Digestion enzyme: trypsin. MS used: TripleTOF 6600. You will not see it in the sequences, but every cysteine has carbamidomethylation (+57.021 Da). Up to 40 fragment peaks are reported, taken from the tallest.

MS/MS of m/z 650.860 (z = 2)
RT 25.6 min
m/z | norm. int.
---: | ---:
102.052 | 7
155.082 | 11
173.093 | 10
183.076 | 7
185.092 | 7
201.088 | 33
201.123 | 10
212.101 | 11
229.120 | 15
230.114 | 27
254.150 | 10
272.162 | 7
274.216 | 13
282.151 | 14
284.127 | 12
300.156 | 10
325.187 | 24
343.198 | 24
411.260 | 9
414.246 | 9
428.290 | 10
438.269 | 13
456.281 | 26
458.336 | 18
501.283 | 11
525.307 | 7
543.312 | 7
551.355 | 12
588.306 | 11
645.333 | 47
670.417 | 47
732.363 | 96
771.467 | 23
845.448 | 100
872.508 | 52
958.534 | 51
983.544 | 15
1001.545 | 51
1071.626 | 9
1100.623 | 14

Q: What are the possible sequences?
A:
  GATLLLSGSSPAAR (good)

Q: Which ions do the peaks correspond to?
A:
- 155.082: AT-H2O internal
- 173.093: AT internal
- 185.092: SP internal
- 201.123: LS internal
- 212.101: b3-H2O
- 230.114: b3
- 325.187: b4-H2O
- 343.198: b4
- 414.246: y4
- 428.290: a5
- 438.269: b5-H2O
- 456.281: b5
- 501.283: y5
- 551.355: b6-H2O
- 588.306: y6
- 645.333: y7
- 732.363: y8
- 845.448: y9
- 958.534: y10
- 1071.626: y11

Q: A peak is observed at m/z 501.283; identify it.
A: The m/z 501.283 peak is y5, meaning the last 5 residues (SPAAR), charge 1+.